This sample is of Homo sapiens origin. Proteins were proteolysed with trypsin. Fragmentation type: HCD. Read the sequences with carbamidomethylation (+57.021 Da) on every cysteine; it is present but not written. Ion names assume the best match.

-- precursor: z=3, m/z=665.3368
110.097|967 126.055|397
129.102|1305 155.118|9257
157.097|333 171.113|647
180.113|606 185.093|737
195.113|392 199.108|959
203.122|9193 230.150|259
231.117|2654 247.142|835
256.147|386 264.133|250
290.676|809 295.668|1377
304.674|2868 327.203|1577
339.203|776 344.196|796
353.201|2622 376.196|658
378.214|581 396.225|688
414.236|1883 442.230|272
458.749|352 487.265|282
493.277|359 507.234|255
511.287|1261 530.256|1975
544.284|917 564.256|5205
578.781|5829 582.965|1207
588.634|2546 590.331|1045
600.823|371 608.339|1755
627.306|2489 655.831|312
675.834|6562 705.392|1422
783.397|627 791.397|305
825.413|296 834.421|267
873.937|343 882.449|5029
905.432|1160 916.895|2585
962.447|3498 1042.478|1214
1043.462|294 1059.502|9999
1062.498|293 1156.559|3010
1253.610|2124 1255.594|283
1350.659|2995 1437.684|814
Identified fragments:
376.20	y_3
507.23	y_4
564.26	y_5
905.43	y_9
962.45	y_10
1059.50	y_11
530.26	y_11^2
1156.56	y_12
578.78	y_12^2
1253.61	y_13
627.31	y_13^2
1350.66	y_14
675.83	y_14^2
1437.68	y_15
783.40	y_16^2
882.45	y_18^2
588.63	y_18^3
231.12	b_2
1042.48	y_11-17
825.41	y_17-17^2
873.94	y_18-17^2
203.12	a_2
157.10	SP-28 internal
171.11	LG internal
185.09	SP internal
195.11	PP internal
199.11	PT internal
230.15	TK internal
327.20	PTK internal
414.24	PTKS internal
511.29	PTKSP internal
608.34	PTKSPP internal
Top candidate: VMPTKSPPPPGGGNLGMNSR (confidence 99%)
Modified residues: none; Molecular formula: C84H140N26O26S2; Error: +0.6 ppm; Explained intensity: 69%; Bond coverage: 12 of 19; Source protein: Myocyte-specific enhancer factor 2A (MEF2A, Q02078); Species: Homo sapiens; Neutral mass: 1992.989 Da